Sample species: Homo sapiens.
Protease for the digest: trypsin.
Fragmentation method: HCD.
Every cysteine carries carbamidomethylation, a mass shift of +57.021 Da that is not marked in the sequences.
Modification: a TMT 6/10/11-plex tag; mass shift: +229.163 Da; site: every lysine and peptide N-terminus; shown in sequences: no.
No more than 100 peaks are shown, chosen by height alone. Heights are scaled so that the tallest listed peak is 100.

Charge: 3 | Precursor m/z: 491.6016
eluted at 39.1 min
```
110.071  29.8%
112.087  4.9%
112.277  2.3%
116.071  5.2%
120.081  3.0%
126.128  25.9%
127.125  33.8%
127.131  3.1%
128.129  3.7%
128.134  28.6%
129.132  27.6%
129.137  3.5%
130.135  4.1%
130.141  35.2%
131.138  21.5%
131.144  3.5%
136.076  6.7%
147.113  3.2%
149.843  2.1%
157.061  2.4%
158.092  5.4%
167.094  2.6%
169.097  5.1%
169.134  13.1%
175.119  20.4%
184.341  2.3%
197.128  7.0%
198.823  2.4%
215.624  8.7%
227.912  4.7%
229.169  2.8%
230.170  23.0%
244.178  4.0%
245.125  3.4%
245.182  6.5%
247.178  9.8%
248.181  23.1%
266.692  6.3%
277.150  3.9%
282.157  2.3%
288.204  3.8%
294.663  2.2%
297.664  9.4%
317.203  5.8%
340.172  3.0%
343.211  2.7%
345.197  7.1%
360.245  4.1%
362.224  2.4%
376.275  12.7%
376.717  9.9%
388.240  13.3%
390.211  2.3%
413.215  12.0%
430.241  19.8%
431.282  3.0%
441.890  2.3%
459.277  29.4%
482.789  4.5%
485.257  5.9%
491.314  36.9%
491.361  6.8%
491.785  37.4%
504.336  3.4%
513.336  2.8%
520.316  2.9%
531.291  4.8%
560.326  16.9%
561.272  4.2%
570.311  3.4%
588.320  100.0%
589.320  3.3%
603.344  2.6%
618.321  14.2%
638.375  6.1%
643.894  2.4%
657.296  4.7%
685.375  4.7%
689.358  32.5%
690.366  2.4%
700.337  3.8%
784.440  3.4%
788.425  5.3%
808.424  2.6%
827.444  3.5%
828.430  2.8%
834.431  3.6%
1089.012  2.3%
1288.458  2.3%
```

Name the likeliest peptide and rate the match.
SAAEPVASTPASR
P(correct): 0.99

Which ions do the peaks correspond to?
y1 (175.119) | y4 (430.241) | y4(2+) (215.624) | y5 (531.291) | y6 (618.321) | y7 (689.358) | y8 (788.425) | b1 (317.203) | b2 (388.240) | b3 (459.277) | b4 (588.320) | b5 (685.375) | b6 (784.440) | y1-NH3 (158.092) | y2-NH3 (245.125) | y4-NH3 (413.215) | b4-H2O (570.311) | a2 (360.245) | a3 (431.282) | a4 (560.326) | int(PA) (169.097) | int(PV-CO) (169.134) | int(PV) (197.128) | R-NH3 immonium (112.087) | tag ion (230.170) | reporter (126.128) | reporter (127.125) | reporter (127.131) | reporter (128.129) | reporter (128.134) | reporter (129.132) | reporter (129.137) | reporter (130.135) | reporter (130.141) | reporter (131.138) | reporter (131.144) | b4 M+1 (589.320) | y7 M+1 (690.366)

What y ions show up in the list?
y1, y4, y5, y6, y7 and y8.

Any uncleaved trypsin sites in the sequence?
Zero.

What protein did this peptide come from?
Casein kinase I isoform epsilon (CSNK1E, P49674), residues 343 to 355.